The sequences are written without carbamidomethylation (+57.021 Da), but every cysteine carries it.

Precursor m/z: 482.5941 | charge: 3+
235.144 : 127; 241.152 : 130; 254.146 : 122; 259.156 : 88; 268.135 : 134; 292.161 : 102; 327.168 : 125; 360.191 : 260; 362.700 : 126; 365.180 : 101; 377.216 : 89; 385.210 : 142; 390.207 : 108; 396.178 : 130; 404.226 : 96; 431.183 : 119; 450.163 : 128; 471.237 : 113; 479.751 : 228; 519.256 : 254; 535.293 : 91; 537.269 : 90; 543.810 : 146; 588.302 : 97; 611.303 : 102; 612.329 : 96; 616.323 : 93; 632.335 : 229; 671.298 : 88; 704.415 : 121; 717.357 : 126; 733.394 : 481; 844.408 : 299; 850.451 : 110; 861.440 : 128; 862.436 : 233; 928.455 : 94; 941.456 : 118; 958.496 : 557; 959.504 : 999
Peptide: PVYKPQTLDTQR
Assignment confidence: 0.99
PTMs: none | Elemental formula: C64H104N18O20 | Calculated monoisotopic mass: 1444.7674 Da | Precursor mass error: -4.8 ppm | Intensity explained: 35% | Backbone bonds with an ion: 6 of 11 | Measured neutral mass: 1444.760 Da
Annotated peaks: [(327.168, "PQT internal"), (360.191, "b3"), (404.226, "y3"), (471.237, "y8-17(2+)"), (479.751, "y8(2+)"), (519.256, "y4"), (535.293, "y9-17(2+)"), (616.323, "y10-18(2+)"), (632.335, "y5"), (844.408, "y7-17"), (861.440, "y7"), (958.496, "y8")]

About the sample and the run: The sample was prepared from Mus musculus. Sample conditions: material: sperm from caudal epididymis; time: 8 weeks old; multiplexed genotypes: Tmem232 knockout and wild type. The enzyme used for digestion was trypsin. These spectra were measured on timsTOF Pro. These are deconvoluted peaks, so an ion of higher charge, the precursor included, can appear at its 1+ m/z.